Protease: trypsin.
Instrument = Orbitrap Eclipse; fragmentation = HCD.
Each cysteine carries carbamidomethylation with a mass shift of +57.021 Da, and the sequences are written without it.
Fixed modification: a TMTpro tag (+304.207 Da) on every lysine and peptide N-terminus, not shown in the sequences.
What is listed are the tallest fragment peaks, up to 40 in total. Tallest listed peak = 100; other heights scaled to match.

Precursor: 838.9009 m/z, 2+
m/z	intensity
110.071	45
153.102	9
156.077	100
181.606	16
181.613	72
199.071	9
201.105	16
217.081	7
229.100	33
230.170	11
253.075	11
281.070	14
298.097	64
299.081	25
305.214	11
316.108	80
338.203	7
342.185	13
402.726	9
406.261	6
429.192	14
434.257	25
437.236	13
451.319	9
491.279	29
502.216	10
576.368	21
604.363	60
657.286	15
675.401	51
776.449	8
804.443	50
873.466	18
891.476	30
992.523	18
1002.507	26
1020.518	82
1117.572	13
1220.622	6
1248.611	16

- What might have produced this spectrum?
  EGLAESEPMICH
Estimated probability: 99%
Also possible: nothing close

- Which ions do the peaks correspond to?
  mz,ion
156.077,y1
316.108,y2
429.192,y3
657.286,y5
434.257,b1
491.279,b2
604.363,b3
675.401,b4
804.443,b5
891.476,b6
1020.518,b7
1117.572,b8
1248.611,b9
298.097,y2-H2O
873.466,b6-H2O
1002.507,b7-H2O
406.261,a1
576.368,a3
776.449,a5
992.523,a7
1220.622,a9
199.071,int ES-H2O
201.105,int PM-CO
217.081,int ES
229.100,int PM
342.185,int PMI
502.216,int PMIC
110.071,immonium H
305.214,whole tag

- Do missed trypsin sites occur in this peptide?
  None were missed.

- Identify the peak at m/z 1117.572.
  The ion at m/z 1117.572 is b8, corresponding to the first 8 residues (EGLAESEP), charge 1+.